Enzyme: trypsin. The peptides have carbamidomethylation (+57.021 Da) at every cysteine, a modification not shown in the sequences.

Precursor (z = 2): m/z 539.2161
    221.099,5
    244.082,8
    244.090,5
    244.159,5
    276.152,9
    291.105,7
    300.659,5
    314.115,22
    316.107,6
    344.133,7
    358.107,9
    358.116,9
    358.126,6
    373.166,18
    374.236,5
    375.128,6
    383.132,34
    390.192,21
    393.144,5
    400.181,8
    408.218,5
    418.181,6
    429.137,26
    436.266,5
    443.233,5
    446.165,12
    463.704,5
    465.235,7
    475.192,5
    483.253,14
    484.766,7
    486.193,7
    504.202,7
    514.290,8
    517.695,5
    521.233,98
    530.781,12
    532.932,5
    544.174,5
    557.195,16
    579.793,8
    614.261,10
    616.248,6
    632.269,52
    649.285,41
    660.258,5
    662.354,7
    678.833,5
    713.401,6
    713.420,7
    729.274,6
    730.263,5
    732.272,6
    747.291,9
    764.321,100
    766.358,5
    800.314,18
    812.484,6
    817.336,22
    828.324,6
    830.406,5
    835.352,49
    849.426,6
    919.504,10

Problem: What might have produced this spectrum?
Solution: (-17.03)-QMADQMNEK [99%]

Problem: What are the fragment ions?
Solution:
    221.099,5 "?"
    244.082,8 "?"
    244.090,5 "internal-DQ"
    244.159,5 "?"
    276.152,9 "y2+"
    291.105,7 "?"
    300.659,5 "?"
    314.115,22 "b3+"
    316.107,6 "?"
    344.133,7 "?"
    358.107,9 "?"
    358.116,9 "?"
    358.126,6 "?"
    373.166,18 "y3-NH3+"
    374.236,5 "?"
    375.128,6 "internal-DQM"
    383.132,34 "?"
    390.192,21 "y3+"
    393.144,5 "?"
    400.181,8 "?"
    408.218,5 "?"
    418.181,6 "y7++"
    429.137,26 "b4+"
    436.266,5 "?"
    443.233,5 "?"
    446.165,12 "internal-MADQ"
    463.704,5 "?"
    465.235,7 "?"
    475.192,5 "y8-NH3++"
    483.253,14 "?"
    484.766,7 "?"
    486.193,7 "?"
    504.202,7 "y4-NH3+"
    514.290,8 "?"
    517.695,5 "?"
    521.233,98 "y4+"
    530.781,12 "?"
    532.932,5 "?"
    544.174,5 "?"
    557.195,16 "b5+"
    579.793,8 "?"
    614.261,10 "?"
    616.248,6 "?"
    632.269,52 "y5-NH3+"
    649.285,41 "y5+"
    660.258,5 "?"
    662.354,7 "?"
    678.833,5 "?"
    713.401,6 "?"
    713.420,7 "?"
    729.274,6 "?"
    730.263,5 "?"
    732.272,6 "?"
    747.291,9 "y6-NH3+"
    764.321,100 "y6+"
    766.358,5 "?"
    800.314,18 "?"
    812.484,6 "?"
    817.336,22 "y7-H2O+"
    828.324,6 "?"
    830.406,5 "?"
    835.352,49 "y7+"
    849.426,6 "?"
    919.504,10 "?"

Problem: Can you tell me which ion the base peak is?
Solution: For m/z 764.321, the assignment is y6+: the last 6 residues (DQMNEK), charge 1+.

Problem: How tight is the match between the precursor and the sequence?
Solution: Computed m/z 539.2206, giving -8.4 ppm error.

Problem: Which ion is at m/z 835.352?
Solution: Ion: y7+. m/z: 835.352. Corresponds to the last 7 residues (ADQMNEK), charge 1+.

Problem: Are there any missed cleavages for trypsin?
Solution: No.